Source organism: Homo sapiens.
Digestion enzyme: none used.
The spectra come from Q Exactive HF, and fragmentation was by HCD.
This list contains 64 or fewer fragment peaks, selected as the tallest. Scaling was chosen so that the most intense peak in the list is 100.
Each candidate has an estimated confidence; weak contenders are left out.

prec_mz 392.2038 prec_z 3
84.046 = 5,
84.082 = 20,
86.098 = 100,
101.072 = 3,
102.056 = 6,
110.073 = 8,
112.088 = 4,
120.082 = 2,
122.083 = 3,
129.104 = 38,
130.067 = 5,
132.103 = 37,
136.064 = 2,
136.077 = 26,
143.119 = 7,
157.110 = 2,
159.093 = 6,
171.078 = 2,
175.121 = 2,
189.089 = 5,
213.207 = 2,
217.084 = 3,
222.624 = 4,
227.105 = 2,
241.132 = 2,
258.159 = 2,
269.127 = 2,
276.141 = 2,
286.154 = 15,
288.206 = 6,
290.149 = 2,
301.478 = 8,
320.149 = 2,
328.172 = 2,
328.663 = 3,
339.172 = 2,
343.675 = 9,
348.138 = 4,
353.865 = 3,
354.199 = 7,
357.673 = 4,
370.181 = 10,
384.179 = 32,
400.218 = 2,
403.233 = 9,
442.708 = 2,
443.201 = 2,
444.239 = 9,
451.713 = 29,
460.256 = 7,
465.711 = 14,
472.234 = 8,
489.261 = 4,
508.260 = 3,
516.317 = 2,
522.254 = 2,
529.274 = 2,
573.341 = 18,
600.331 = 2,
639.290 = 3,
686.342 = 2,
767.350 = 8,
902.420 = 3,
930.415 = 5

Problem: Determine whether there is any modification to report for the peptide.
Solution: No modification to report.

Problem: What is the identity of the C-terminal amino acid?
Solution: Leucine or isoleucine, i.e. L/I.

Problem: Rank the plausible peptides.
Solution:
- SEHERQYLL - 0.98

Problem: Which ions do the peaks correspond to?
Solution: {"86.10": "imm. L/I", "132.10": "y1", "384.18": "b6^2+", "136.08": "imm. Y", "465.71": "b7^2+", "767.35": "b6", "110.07": "imm. H", "102.06": "imm. E", "189.09": "a2", "930.42": "b7", "84.05": "imm. E-H2O", "112.09": "imm. R-NH3", "217.08": "b2", "902.42": "a7", "101.07": "imm. Q", "639.29": "b5", "522.25": "b8^2+", "320.15": "b5^2+"}
Likely also present: REWKGIDRL/3 at m/z 391.56, with b2 286.15, y2 288.21, y3 403.23, b3 472.23, y4 516.32, y5 573.34, b4 600.33